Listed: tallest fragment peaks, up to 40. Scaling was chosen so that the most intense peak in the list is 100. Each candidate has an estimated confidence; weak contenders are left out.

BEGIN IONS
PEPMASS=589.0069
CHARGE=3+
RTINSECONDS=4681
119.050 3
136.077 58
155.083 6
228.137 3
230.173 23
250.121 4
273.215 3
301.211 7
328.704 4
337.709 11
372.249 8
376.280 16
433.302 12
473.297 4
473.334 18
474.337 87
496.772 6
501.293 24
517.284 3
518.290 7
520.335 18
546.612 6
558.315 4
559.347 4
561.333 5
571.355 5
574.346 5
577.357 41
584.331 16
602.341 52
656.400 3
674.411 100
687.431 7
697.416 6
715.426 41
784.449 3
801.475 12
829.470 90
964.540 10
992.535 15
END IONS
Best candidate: [+229.1629]-AAETLNYVPGSGK[+229.1629], probability 0.99
Modified residues: a TMT 6/10/11-plex tag on the N-terminus and a TMT 6/10/11-plex tag on K13
Molecular formula: C73[13C]8H131N17[15N]2O24
Precursor error: +9.4 ppm
Intensity explained: 80%
Source protein: 3-chloro-4-hydroxyphenylacetate reductive dehalogenase (cprA, P81594)
Location: 42-54
Protein's organism: Desulfitobacterium hafniense
Measured neutral mass: 1763.999 Da
Cleavage: one end was not made by the enzyme
Residues the ladder does not order: none
Labelled peaks: 674.411: y5 | 829.470: b6 | 136.077: immonium Y | 602.341: b4 | 577.357: y4 | 715.426: b5 | 501.293: b3 | 230.173: tag ion | 520.335: y3 | 376.280: y1 | 584.331: b4-H2O | 992.535: b7 | 801.475: a6 | 433.302: y2 | 337.709: y5^2 | 964.540: a7 | 372.249: b2 | 687.431: a5 | 301.211: b1 | 155.083: int PG | 697.416: b5-H2O | 574.346: a4 | 559.347: y4-H2O | 328.704: y5-H2O^2 | 473.297: a3 | 228.137: int LN | 656.400: y5-H2O | 517.284: y8-NH3^2 | 273.215: a1

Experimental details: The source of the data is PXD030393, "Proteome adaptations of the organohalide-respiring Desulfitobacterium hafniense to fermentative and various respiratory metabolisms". Species: Desulfitobacterium hafniense DCB-2. Recorded for this sample: strain: DCB-2; material: cells; extract: OFF-Gel peptide fraction; fraction: 07. Peptides were generated by digestion with trypsin. The measurements used Orbitrap Fusion Lumos as the mass spectrometer and HCD for fragmentation.